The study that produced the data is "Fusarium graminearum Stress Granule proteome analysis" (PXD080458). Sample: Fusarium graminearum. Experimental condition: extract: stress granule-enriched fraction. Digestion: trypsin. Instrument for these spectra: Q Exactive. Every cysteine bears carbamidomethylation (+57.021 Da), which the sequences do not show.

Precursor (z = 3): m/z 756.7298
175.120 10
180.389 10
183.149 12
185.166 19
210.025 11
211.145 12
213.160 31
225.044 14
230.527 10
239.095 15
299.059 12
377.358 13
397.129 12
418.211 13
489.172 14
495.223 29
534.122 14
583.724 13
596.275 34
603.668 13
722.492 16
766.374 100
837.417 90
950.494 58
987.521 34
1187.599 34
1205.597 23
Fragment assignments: 185.166 = a2 | 213.160 = b2 | 495.223 = y4 | 596.275 = y5 | 766.374 = y7 | 837.417 = y8 | 950.494 = y9 | 987.521 = b11 | 1187.599 = b13-H2O | 1205.597 = b13
Interpretation: IVLGGFSQGGAMSLLAGLTCTSK - fairly confident
Modified residues: only the fixed ones | Monoisotopic mass: 2267.1654 Da | Error: +1.0 ppm | Intensity explained: 68% | Protein: Acyl-protein thioesterase 1 (FGRAMPH1_01T20223, Q4I8Q4) | Residues: 119-141 | Order not fixed by the main ion series: I1-V2, L3-A11, M12-S13, G17-L18, C20-K23